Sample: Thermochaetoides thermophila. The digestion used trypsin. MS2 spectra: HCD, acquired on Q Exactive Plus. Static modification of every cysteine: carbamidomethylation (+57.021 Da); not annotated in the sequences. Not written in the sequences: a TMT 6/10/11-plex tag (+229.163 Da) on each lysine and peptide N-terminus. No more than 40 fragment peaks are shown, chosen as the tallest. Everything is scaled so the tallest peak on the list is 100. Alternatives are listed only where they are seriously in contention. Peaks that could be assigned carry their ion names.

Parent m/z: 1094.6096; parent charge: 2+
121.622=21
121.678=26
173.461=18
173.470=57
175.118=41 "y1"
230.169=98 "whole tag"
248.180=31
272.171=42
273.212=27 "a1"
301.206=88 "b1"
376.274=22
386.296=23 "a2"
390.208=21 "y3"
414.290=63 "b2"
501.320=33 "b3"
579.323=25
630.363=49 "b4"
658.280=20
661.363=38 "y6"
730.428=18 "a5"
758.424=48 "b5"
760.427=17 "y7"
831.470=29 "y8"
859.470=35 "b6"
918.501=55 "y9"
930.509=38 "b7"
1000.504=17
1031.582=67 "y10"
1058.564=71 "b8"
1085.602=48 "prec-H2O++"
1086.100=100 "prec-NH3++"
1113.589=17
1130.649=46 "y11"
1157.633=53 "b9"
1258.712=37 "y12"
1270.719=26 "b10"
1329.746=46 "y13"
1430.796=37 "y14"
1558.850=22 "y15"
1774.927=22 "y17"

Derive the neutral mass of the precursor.
2187.205 Da, obtained as 2 × (m/z − 1.00728).

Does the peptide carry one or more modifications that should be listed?
Modifications to report: none.

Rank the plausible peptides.
* AISEQTAQVLSAVSAISQR (prob. 99%)

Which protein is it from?
Uncharacterized protein (CTHT_0028760, G0S7T6, Chaetomium thermophilum), residues 14 to 32.

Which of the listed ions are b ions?
b1, b2, b3, b4, b5, b6, b7, b8, b9 and b10.